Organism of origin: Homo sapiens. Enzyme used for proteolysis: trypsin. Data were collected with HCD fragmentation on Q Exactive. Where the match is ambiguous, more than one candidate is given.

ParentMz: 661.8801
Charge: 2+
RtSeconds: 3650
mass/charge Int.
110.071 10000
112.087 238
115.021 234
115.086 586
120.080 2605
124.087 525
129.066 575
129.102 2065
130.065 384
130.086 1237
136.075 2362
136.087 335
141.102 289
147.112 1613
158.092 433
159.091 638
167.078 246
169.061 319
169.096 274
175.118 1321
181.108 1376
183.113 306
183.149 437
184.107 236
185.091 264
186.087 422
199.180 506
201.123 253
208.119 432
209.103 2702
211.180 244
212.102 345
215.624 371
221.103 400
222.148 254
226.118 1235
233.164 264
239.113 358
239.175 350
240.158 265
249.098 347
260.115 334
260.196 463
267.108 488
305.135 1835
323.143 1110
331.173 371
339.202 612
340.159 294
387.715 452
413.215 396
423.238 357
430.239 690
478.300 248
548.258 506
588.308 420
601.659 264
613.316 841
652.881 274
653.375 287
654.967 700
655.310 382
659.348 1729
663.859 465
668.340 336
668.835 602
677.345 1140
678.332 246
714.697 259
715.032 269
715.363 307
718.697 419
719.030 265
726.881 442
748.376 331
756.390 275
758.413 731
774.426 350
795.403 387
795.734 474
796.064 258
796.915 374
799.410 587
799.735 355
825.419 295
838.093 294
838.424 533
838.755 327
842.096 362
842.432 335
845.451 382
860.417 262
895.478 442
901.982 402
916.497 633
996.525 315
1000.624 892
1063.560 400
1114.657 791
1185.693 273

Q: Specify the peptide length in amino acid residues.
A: It has 12 residues.

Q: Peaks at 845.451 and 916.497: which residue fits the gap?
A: gap=71.046; residue=alanine (A); residue mass=71.037

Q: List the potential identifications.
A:
  HANPQLLAAFIK | 99%

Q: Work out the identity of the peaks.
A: {"147.112": "y1+", "260.196": "y2+", "478.300": "y4+", "1000.624": "y9+", "1114.657": "y10+", "1185.693": "y11+", "209.103": "b2+", "323.143": "b3+", "548.258": "b5+", "331.173": "b6++", "774.426": "b7+", "387.715": "b7++", "845.451": "b8+", "423.238": "b8++", "916.497": "b9+", "1063.560": "b10+", "129.102": "y1-H2O+", "130.086": "y1-NH3+", "305.135": "b3-H2O+", "181.108": "a2+", "652.881": "precursor-H2O++", "653.375": "precursor-NH3++", "158.092": "int. AN-CO", "184.107": "int. NP-CO", "186.087": "int. AN", "212.102": "int. NP", "226.118": "int. PQ", "339.202": "int. PQL", "340.159": "int. NPQ", "110.071": "imm H", "120.080": "imm F"}

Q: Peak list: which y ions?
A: y1, y2, y4, y9, y10 and y11.

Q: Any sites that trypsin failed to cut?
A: No missed sites.

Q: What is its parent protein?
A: Histone acetyltransferase p300 (EP300, Q09472), residues 2075 to 2086.

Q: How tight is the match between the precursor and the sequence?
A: The computed m/z is 661.8826; the error is therefore -3.8 ppm.